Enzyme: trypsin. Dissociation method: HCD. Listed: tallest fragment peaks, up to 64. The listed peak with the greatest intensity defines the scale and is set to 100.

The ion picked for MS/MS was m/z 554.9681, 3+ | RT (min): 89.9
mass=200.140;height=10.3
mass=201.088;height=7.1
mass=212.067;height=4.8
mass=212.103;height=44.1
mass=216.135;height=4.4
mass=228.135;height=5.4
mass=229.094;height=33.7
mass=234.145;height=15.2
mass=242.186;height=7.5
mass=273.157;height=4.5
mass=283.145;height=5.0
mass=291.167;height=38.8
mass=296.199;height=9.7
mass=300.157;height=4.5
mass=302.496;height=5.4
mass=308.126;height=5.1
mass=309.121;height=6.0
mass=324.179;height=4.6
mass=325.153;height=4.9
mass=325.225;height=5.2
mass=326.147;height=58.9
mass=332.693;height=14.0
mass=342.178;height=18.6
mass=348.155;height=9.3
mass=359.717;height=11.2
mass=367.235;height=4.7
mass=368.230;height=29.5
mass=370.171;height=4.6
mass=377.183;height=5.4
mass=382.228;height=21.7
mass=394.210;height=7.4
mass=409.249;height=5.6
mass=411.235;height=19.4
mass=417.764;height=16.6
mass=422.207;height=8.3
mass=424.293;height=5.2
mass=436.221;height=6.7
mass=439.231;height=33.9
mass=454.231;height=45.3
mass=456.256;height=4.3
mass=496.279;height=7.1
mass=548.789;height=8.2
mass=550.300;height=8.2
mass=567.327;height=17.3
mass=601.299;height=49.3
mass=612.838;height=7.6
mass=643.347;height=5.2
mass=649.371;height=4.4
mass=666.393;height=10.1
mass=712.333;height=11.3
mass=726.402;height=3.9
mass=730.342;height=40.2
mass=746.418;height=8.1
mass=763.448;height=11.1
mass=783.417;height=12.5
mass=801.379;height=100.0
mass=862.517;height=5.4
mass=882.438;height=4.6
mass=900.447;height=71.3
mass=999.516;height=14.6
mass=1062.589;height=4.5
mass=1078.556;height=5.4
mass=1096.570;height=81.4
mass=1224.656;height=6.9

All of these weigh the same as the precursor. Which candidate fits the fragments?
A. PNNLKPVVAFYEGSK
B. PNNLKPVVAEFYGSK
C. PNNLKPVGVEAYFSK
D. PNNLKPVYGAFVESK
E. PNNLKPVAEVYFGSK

Option: B; peptide: PNNLKPVVAEFYGSK.

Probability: 99%
Fragment annotation: 234.15 is y(2) | 291.17 is y(3) | 454.23 is y(4) | 601.30 is y(5) | 730.34 is y(6) | 801.38 is y(7) | 900.45 is y(8) | 999.52 is y(9) | 1096.57 is y(10) | 548.79 is y(10)^2 | 1224.66 is y(11) | 612.84 is y(11)^2 | 726.40 is y(13)^2 | 783.42 is y(14)^2 | 212.10 is b(2) | 326.15 is b(3) | 439.23 is b(4) | 567.33 is b(5) | 332.69 is b(6)^2 | 763.45 is b(7) | 382.23 is b(7)^2 | 862.52 is b(8) | 1062.59 is b(10) | 216.14 is y(2)-18 | 273.16 is y(3)-18 | 436.22 is y(4)-18 | 712.33 is y(6)-18 | 882.44 is y(8)-18 | 1078.56 is y(10)-18 | 309.12 is b(3)-17 | 422.21 is b(4)-17 | 550.30 is b(5)-17 | 324.18 is b(6)-17^2 | 746.42 is b(7)-17 | 411.24 is a(4) | 200.14 is int(NL-28) | 201.09 is int(AE) | 228.14 is int(NL) | 229.09 is int(NN) | 242.19 is int(LK) | 296.20 is int(PVV) | 300.16 is int(VAE) | 308.13 is int(YGS) | 325.23 is int(KPV) | 342.18 is int(NNL) | 348.16 is int(AEF) | 367.24 is int(PVVA) | 424.29 is int(KPVV) | 496.28 is int(PVVAE) | 643.35 is int(PVVAEF)